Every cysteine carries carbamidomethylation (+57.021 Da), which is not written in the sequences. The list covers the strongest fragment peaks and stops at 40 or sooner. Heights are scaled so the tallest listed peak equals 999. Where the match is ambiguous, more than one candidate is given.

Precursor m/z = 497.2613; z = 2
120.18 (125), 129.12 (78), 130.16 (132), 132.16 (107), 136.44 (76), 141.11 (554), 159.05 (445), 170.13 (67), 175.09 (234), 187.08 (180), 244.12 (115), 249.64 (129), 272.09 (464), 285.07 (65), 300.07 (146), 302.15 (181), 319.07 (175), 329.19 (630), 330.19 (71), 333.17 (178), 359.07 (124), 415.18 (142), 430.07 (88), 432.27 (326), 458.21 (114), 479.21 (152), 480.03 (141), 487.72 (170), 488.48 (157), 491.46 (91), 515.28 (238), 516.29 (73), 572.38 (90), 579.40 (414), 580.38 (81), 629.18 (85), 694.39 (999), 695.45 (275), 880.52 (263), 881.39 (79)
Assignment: IWDFVGTR
Confidence: 99%
Lower-ranked matches: none
Chemical formula: C47H68N12O12
Mass error: +0.1 ppm
Intensity explained: 51%
Backbone bonds with an ion: 6 of 7
Precursor neutral mass: 992.508 Da
Order not shown by the fragments: G6-T7
Labelled peaks: 120.18 is F immonium, 159.05 is W immonium, 175.09 is y1, 272.09 is a2, 300.07 is b2, 333.17 is y3, 415.18 is b3, 432.27 is y4, 579.40 is y5, 580.38 is y5 13C, 694.39 is y6, 695.45 is y6 13C, 880.52 is y7, 881.39 is y7 13C

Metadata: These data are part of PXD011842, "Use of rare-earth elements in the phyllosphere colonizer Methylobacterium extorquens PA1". The sample was prepared from Methylorubrum extorquens PA1. Sample details: strain: PA1; material: bacterial cells; setting: in planta (Arabidopsis thaliana phyllosphere). Enzyme used for proteolysis: trypsin. Acquisition details: instrument Orbitrap Fusion, fragmentation HCD. Low-resolution MS/MS; allow 0.5 m/z on fragment masses.